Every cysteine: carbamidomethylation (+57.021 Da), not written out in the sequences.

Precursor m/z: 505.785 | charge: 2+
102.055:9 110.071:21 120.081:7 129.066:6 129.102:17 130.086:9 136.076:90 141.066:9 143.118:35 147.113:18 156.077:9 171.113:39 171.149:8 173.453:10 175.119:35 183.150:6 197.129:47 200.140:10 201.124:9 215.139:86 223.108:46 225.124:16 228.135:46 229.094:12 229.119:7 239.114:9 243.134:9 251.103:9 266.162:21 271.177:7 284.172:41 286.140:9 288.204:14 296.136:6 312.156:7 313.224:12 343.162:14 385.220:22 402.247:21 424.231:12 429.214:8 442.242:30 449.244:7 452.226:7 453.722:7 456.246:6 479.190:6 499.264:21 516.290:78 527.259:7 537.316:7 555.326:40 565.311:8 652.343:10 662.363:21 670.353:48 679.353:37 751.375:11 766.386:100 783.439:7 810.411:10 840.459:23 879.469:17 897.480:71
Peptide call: LGGLDLGTHK, 0.99
Theoretical neutral mass: 1009.5556 Da
Cleavages seen: 9 of 9
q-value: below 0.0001
Ion assignments: 147.113 is y1+, 284.172 is y2+, 385.220 is y3+, 442.242 is y4+, 555.326 is y5+, 670.353 is y6+, 783.439 is y7+, 840.459 is y8+, 897.480 is y9+, 449.244 is y9++, 171.113 is b2+, 228.135 is b3+, 456.246 is b5+, 129.102 is y1-H2O+, 130.086 is y1-NH3+, 266.162 is y2-H2O+, 424.231 is y4-H2O+, 537.316 is y5-H2O+, 652.343 is y6-H2O+, 879.469 is y9-H2O+, 143.118 is a2+, 200.140 is a3+, 286.140 is internal GLD, 296.136 is internal GTH, 343.162 is internal GGLD, 110.071 is imm. H

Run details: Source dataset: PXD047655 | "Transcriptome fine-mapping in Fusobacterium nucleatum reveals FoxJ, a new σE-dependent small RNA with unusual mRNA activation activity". Species: Fusobacterium nucleatum subsp. nucleatum ATCC 23726. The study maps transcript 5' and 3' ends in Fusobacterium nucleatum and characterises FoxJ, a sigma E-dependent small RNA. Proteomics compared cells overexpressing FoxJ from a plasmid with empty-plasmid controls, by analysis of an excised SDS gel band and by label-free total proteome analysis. Sample details: strain: ATCC 23726; material: cells; genome: NZ_CP028109.1. Proteins were subjected to digestion with trypsin. Fragmentation by HCD; spectra measured on Orbitrap Fusion.